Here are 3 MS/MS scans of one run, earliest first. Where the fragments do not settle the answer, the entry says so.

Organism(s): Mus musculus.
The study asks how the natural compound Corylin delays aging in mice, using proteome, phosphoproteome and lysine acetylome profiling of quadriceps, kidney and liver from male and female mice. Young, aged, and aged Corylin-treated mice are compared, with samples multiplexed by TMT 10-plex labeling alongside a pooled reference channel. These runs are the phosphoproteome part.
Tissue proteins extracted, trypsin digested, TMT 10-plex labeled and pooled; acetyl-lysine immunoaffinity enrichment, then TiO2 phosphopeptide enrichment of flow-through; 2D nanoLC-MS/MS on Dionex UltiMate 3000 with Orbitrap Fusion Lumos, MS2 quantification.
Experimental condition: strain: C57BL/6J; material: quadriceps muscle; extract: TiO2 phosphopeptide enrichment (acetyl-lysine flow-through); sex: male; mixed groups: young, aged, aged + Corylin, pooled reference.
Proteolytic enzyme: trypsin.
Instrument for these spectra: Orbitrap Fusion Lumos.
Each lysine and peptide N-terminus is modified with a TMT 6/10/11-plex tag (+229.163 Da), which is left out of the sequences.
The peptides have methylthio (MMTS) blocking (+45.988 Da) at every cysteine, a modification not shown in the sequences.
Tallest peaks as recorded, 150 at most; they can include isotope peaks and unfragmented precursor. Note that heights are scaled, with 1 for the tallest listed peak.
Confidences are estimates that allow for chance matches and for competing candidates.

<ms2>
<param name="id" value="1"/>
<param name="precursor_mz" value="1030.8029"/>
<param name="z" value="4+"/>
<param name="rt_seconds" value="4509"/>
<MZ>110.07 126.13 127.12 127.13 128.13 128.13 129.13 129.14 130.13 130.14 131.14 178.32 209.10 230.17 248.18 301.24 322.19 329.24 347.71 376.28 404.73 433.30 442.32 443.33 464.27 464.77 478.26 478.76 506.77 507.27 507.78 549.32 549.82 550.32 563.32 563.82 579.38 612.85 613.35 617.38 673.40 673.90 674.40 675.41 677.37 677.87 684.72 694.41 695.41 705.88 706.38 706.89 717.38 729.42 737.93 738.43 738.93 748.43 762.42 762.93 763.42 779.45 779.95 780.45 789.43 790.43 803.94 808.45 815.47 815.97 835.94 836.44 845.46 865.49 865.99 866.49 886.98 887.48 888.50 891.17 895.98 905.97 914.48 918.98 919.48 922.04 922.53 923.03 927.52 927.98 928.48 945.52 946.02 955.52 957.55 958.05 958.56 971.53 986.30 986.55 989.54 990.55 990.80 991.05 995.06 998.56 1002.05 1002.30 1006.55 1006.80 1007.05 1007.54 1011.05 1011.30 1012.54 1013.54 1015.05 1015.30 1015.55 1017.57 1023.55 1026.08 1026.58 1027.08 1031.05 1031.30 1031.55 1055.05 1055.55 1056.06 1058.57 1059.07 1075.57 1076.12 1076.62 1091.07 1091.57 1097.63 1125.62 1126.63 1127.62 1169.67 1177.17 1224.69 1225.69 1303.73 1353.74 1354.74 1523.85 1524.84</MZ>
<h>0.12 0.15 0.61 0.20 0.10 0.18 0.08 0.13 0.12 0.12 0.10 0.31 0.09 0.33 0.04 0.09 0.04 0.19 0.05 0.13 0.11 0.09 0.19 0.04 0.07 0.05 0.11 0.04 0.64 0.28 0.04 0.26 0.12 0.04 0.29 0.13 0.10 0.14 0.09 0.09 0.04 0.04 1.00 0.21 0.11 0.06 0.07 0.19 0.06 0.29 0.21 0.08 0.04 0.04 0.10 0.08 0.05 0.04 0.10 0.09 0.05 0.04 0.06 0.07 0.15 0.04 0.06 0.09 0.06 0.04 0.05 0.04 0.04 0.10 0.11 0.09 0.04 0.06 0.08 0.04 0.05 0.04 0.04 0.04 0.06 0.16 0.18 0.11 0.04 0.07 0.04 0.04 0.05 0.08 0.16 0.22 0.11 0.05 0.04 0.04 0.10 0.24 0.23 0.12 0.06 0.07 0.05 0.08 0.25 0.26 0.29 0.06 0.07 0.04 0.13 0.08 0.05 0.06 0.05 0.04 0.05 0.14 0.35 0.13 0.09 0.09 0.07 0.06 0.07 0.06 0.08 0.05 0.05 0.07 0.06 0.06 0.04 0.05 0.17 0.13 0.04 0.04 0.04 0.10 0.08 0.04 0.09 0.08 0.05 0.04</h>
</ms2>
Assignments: 376.28 is y1 +K, 433.30 is y2 +G, 617.38 is y4 +PS, 674.40 is y5 +G, 789.43 is y6 +D, 888.50 is y7 +V, 989.54 is y8 +T, 737.93 is y10^2 +QK, 914.48 is y13^2 +TAT[Phospho], 1006.55 is y15^2 +AI, 329.24 is b1 +V, 442.32 is b2 +I, 579.38 is b3 +H, 694.41 is b4 +D, 347.71 is b4^2, 808.45 is b5 +N, 404.73 is b5^2, 955.52 is b6 +F, 478.26 is b6^2, 1012.54 is b7 +G, 506.77 is b7^2, 1125.62 is b8 +I, 563.32 is b8^2, 1224.69 is b9 +V, 612.85 is b9^2, 1353.74 is b10 +E, 677.37 is b10^2, 705.88 is b11^2 +G, 1523.85 is b12 +L, 762.42 is b12^2, 835.94 is b13^2 +M[Oxidation], 1055.05 is b17^2, 729.42 is y10-NH3^2, 779.45 is y11-H3PO4^2, 865.49 is y13-H3PO4^2, 905.97 is y13-NH3^2, 922.04 is y14-H3PO4^2, 957.55 is y15-H3PO4^2, 1026.08 is y16-H3PO4^2, 927.98 is b15-H2O^2, 301.24 is a1, 780.45 is a5, 927.52 is a6, 1097.63 is a8, 209.10 is internal HA, 322.19 is internal HAI, 673.40 is internal KTVD, 110.07 is Imm-H, 230.17 is cleaved tag, 126.13 is reporter, 127.12 is reporter, 127.13 is reporter, 128.13 is reporter, 128.13 is reporter, 129.13 is reporter, 129.14 is reporter, 130.13 is reporter, 130.14 is reporter, 131.14 is reporter, 443.33 is b2 isotope, 478.76 is b6^2 isotope, 507.27 is b7^2 isotope, 507.78 is b7^2 2nd isotope, 563.82 is b8^2 isotope, 613.35 is b9^2 isotope, 675.41 is y5 isotope, 677.87 is b10^2 isotope, 695.41 is b4 isotope, 706.38 is b11^2 isotope, 706.89 is b11^2 2nd isotope, 738.43 is y10^2 isotope, 738.93 is y10^2 2nd isotope, 762.93 is b12^2 isotope, 763.42 is b12^2 2nd isotope, 779.95 is y11-H3PO4^2 isotope, 790.43 is y6 isotope, 836.44 is b13^2 isotope, 865.99 is y13-H3PO4^2 isotope, 866.49 is y13-H3PO4^2 2nd isotope, 922.53 is y14-H3PO4^2 isotope, 923.03 is y14-H3PO4^2 2nd isotope, 928.48 is b15-H2O^2 isotope, 958.05 is y15-H3PO4^2 isotope, 958.56 is y15-H3PO4^2 2nd isotope, 1007.05 is y15^2 isotope, 1013.54 is b7 isotope, 1055.55 is b17^2 isotope, 1056.06 is b17^2 2nd isotope, 1126.63 is b8 isotope, 1225.69 is b9 isotope, 1354.74 is b10 isotope, 1524.84 is b12 isotope
Candidate: VIHDNFGIVEGLM[Oxidation]TTVHAITAT[Phospho]QKTVDGPSGK (0.75); alternatively VIHDNFGIVEGLM[Oxidation]TTVHAIT[Phospho]ATQKTVDGPSGK (0.20)
Too few site-determining ions to place the modification firmly.

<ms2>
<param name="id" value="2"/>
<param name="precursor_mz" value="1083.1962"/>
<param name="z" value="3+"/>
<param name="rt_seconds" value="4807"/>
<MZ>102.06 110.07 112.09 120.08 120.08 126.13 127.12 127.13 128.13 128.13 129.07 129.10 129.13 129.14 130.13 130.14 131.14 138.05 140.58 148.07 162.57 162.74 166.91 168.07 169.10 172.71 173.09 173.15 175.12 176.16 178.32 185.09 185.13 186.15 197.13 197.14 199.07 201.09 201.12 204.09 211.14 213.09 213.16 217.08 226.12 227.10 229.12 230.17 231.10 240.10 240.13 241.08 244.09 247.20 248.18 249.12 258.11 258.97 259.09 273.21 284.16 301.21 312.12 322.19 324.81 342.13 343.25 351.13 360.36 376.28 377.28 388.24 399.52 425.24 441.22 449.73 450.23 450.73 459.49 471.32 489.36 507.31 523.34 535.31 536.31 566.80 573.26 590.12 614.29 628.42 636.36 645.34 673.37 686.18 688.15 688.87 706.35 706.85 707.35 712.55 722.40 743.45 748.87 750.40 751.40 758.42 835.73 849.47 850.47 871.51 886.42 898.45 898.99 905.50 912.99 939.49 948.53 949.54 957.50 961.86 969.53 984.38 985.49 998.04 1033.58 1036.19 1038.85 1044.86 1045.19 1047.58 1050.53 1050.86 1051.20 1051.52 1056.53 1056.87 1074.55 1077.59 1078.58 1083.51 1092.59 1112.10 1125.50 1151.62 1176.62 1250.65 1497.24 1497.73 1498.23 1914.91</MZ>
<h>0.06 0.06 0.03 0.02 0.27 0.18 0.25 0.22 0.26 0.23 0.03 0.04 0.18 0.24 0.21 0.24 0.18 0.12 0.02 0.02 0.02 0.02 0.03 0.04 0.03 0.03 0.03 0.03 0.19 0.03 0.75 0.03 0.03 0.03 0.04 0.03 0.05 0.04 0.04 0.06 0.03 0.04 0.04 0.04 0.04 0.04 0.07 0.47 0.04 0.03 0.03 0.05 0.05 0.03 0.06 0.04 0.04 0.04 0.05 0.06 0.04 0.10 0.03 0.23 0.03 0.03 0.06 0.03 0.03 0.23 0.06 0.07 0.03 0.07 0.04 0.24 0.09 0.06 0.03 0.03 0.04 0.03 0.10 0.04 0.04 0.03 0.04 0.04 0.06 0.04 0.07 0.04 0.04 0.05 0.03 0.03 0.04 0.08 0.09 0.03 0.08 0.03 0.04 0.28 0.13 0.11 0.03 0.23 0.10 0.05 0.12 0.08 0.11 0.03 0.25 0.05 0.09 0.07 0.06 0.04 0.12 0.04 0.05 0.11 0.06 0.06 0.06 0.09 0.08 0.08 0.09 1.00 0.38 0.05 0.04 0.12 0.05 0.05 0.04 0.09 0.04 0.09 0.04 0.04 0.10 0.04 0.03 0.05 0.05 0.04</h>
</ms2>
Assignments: 175.12 is y1 +R, 322.19 is y2 +F, 226.12 is y3^2 +E, 614.29 is y4 +Y, 898.45 is y6 +QR, 449.73 is y6^2, 706.35 is y11^2, 301.21 is b1 +A, 388.24 is b2 +S, 535.31 is b3 +F, 636.36 is b4 +T, 750.40 is b5 +N, 849.47 is b6 +V, 948.53 is b7 +V, 1077.59 is b8 +E, 441.22 is y6-NH3^2, 1125.50 is y8-NH3, 273.21 is a1, 507.31 is a3, 722.40 is a5, 102.06 is Imm-E, 112.09 is Imm-R-NH3, 120.08 is Imm-F, 230.17 is cleaved tag, 126.13 is reporter, 127.12 is reporter, 127.13 is reporter, 128.13 is reporter, 128.13 is reporter, 129.13 is reporter, 129.14 is reporter, 130.13 is reporter, 130.14 is reporter, 131.14 is reporter, 450.23 is y6^2 isotope, 450.73 is y6^2 2nd isotope, 536.31 is b3 isotope, 706.85 is y11^2 isotope, 707.35 is y11^2 2nd isotope, 751.40 is b5 isotope, 850.47 is b6 isotope, 949.54 is b7 isotope, 1078.58 is b8 isotope
Candidate: ASFTNVVET[Phospho]EFTVTGLVEDQRYEFR selected as M+1 (0.90)
PTMs: phosphorylation on T9; Matched intensity: 43%

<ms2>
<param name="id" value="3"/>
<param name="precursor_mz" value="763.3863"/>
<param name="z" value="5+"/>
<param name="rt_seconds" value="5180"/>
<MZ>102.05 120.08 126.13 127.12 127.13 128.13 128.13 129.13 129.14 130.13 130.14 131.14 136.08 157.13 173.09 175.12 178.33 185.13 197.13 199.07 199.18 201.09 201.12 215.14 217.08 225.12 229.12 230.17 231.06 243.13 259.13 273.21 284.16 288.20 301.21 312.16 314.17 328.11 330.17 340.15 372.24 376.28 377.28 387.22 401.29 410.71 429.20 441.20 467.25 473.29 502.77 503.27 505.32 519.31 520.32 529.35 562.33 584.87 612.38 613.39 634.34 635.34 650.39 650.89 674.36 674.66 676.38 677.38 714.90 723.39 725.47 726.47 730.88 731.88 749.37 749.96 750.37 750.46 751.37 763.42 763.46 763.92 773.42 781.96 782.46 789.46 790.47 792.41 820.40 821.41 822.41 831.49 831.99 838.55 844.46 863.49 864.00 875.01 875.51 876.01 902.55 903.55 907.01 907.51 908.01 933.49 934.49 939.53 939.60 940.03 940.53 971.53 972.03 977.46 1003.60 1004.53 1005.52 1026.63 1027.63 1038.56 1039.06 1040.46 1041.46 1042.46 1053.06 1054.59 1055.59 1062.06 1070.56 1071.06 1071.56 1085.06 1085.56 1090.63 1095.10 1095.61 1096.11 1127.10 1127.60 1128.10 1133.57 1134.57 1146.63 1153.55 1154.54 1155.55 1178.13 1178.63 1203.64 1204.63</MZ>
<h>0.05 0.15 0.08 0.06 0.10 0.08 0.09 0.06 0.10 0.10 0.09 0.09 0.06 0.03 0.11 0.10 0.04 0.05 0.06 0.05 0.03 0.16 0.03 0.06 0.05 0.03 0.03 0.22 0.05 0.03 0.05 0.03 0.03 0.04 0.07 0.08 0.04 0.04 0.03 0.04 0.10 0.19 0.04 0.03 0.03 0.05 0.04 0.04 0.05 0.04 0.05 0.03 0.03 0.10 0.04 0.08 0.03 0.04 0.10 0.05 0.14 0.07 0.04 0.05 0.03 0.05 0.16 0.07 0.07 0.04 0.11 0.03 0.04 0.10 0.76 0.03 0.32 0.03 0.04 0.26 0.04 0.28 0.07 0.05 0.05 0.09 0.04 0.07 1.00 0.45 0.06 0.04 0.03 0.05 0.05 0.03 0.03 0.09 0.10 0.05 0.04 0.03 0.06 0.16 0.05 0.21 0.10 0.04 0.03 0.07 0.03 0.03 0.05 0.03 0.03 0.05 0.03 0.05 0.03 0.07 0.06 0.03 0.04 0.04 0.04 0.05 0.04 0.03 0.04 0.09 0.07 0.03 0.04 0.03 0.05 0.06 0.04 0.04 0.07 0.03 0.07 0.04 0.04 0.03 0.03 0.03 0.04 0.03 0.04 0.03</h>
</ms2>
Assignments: 175.12 is y1 +R, 288.20 is y2 +L, 401.29 is y3 +L, 529.35 is y4 +Q, 676.38 is y5 +M[Oxidation], 789.46 is y6 +I, 902.55 is y7 +L, 1003.60 is y8 +T, 1090.63 is y9 +S, 781.96 is y11^2 +KD, 863.49 is y12^2 +Y, 907.01 is y13^2 +S, 971.53 is y14^2 +E, 301.21 is b1 +A, 372.24 is b2 +A, 519.31 is b3 +F, 634.34 is b4 +D, 749.37 is b5 +D, 820.40 is b6 +A, 933.49 is b7 +I, 1004.53 is b8 +A, 1133.57 is b9 +E, 612.38 is y5-CH4SO, 725.47 is y6-CH4SO, 838.55 is y7-CH4SO, 939.60 is y8-CH4SO, 1026.63 is y9-CH4SO, 749.96 is y11-CH4SO^2, 831.49 is y12-CH4SO^2, 875.01 is y13-CH4SO^2, 939.53 is y14-CH4SO^2, 1070.56 is y16-H3PO4^2, 1127.10 is y17-H3PO4^2, 273.21 is a1, 792.41 is a6, 157.13 is internal AI-CO, 173.09 is internal AE-CO, 185.13 is internal AI, 197.13 is internal TL-H2O, 199.07 is internal DT-H2O, 201.09 is internal AE, 201.12 is internal LD-CO, 215.14 is internal TL, 217.08 is internal DT, 225.12 is internal EL-H2O, 229.12 is internal LD, 231.06 is internal DD, 243.13 is internal EL, 312.16 is internal LDT-H2O, 314.17 is internal IAE, 330.17 is internal LDT, 429.20 is internal AELD, 473.29 is internal KD, 723.39 is internal SYKD, 102.05 is Imm-E, 120.08 is Imm-F, 136.08 is Imm-Y, 230.17 is cleaved tag, 126.13 is reporter, 127.12 is reporter, 127.13 is reporter, 128.13 is reporter, 128.13 is reporter, 129.13 is reporter, 129.14 is reporter, 130.13 is reporter, 130.14 is reporter, 131.14 is reporter, 520.32 is b3 isotope, 613.39 is y5-CH4SO isotope, 635.34 is b4 isotope, 677.38 is y5 isotope, 726.47 is y6-CH4SO isotope, 750.37 is b5 isotope, 750.46 is y11-CH4SO^2 isotope, 751.37 is b5 2nd isotope, 782.46 is y11^2 isotope, 790.47 is y6 isotope, 821.41 is b6 isotope, 822.41 is b6 2nd isotope, 831.99 is y12-CH4SO^2 isotope, 864.00 is y12^2 isotope, 875.51 is y13-CH4SO^2 isotope, 876.01 is y13-CH4SO^2 2nd isotope, 903.55 is y7 isotope, 934.49 is b7 isotope, 940.03 is y14-CH4SO^2 isotope, 940.53 is y14-CH4SO^2 2nd isotope, 972.03 is y14^2 isotope, 1027.63 is y9-CH4SO isotope, 1127.60 is y17-H3PO4^2 isotope, 1128.10 is y17-H3PO4^2 2nd isotope, 1134.57 is b9 isotope
Candidate: AAFDDAIAELDTLS[Phospho]EESYKDSTLIM[Oxidation]QLLR (0.95)
PTMs: phosphorylation on S14 and oxidation on M25; Precursor mass error: +1.7 ppm; Matched intensity: 72%; Protein match: 14-3-3 protein epsilon (Ywhae, P62259); Residues: 197-225